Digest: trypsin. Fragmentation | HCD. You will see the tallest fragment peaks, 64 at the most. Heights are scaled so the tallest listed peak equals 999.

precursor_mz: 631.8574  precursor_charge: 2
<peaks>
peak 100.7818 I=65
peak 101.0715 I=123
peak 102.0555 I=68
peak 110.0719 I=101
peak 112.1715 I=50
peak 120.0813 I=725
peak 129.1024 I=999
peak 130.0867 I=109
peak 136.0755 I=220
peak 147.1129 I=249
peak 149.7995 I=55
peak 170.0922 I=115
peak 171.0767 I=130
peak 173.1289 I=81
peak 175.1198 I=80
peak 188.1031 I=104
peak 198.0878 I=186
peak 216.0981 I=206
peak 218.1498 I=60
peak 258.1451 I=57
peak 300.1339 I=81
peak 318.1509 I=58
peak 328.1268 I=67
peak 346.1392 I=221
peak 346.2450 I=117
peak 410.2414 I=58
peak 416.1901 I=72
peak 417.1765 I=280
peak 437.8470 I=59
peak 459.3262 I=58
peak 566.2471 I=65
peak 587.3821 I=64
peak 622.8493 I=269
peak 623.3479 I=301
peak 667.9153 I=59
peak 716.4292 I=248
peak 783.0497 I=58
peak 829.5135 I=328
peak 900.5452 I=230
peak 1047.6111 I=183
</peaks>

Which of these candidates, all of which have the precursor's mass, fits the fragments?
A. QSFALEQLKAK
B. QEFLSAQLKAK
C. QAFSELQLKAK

A. Match counts for b and y ions: 10 for A, 5 for B and 6 for C.

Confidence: confident, 99%
Interpreted peaks: 101.0715 a1, 102.0555 Imm-E, 120.0813 Imm-F, 129.1024 y1-H2O, 130.0867 y1-NH3, 147.1129 y1, 188.1031 a2, 198.0878 b2-H2O, 216.0981 b2, 218.1498 y2, 346.1392 b3-NH3, 346.2450 y3, 416.1901 b4-H2O, 417.1765 b4-NH3, 459.3262 y4, 587.3821 y5, 622.8493 p-H2O^2, 623.3479 p-NH3^2, 716.4292 y6, 829.5135 y7, 900.5452 y8, 1047.6111 y9